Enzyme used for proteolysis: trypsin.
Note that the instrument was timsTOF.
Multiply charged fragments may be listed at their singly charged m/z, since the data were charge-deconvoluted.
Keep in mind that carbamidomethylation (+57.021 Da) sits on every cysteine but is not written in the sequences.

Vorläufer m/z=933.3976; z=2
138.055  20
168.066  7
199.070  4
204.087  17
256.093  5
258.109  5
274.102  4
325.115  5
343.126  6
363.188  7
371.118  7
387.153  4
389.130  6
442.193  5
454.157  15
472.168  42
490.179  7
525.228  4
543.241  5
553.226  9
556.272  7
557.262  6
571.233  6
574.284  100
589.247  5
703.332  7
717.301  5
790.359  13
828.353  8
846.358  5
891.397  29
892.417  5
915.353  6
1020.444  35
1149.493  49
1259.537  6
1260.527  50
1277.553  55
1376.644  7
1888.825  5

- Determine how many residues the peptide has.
  17 residues.

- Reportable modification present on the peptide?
  No, there is none to report.

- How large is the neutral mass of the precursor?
  1864.781 Da, which is the difference m/z − 1.00728 multiplied by 2.

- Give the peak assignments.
  363.188 [y3 +SEK] | 574.284 [y5 +PN] | 703.332 [y6 +E] | 790.359 [y7 +S] | 891.397 [y8 +T] | 1020.444 [y9 +E] | 1149.493 [y10 +E] | 1277.553 [y11 +Q] | 274.102 [b3 +ESG] | 389.130 [b4 +D] | 490.179 [b5 +T] | 589.247 [b6 +V] | 717.301 [b7 +Q] | 846.358 [b8 +E] | 556.272 [y5-18] | 557.262 [y5-17] | 1259.537 [y11-18] | 1260.527 [y11-17] | 199.070 [b2-18] | 256.093 [b3-18] | 371.118 [b4-18] | 472.168 [b5-18] | 571.233 [b6-18] | 258.109 [QE internal] | 387.153 [QEE internal]

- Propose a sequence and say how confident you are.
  {"ESGDTVQEETSEPNSEK": "99%"}

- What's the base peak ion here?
  The peak at m/z 574.284 is assigned to y5, which represents the last 5 residues (PNSEK), charge 1+.

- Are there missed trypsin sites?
  No.

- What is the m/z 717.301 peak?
  m/z 717.301, ion b7, the first 7 residues (ESGDTVQ), charge 1+.

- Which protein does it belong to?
  p21-activated protein kinase-interacting protein 1 (Pak1ip1, Q9DCE5), residues 330 to 346.